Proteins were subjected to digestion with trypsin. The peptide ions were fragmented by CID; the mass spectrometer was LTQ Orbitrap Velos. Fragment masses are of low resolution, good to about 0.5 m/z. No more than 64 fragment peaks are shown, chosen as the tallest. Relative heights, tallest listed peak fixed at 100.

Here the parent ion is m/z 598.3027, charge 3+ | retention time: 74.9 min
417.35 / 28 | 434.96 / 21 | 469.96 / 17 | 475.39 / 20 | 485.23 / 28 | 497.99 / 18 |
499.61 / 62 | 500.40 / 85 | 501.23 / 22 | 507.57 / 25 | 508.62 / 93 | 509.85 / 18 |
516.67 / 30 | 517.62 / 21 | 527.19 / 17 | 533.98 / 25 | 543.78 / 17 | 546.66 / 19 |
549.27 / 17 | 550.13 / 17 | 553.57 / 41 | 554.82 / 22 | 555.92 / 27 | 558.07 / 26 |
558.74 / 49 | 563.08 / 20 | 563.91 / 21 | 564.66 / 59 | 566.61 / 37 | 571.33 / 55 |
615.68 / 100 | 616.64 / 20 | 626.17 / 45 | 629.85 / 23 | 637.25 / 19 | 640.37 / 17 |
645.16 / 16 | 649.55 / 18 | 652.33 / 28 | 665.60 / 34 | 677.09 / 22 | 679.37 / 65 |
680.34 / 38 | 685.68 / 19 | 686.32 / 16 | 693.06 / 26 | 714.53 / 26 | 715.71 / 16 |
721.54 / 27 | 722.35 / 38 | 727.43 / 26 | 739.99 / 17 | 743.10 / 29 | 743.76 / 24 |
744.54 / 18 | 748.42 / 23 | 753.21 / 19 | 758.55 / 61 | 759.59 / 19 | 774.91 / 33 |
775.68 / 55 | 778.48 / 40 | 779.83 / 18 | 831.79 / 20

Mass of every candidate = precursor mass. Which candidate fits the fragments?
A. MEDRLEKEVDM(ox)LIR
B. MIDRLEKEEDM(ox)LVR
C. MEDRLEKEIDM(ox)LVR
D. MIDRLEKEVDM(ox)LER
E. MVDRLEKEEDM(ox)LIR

Chosen: D (MIDRLEKEVDM(ox)LER). The b and y ion matches total 5 for A, 9 for B, 7 for C, 11 for D and 5 for E.

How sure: 99%
Annotation: 417.35 = y3, 508.62 = b8^2+, 558.07 = b9^2+, 615.68 = b10^2+, 679.37 = y5, 758.55 = b6, 759.59 = b6 M+1, 774.91 = y12^2+, 778.48 = y6, 831.79 = y13^2+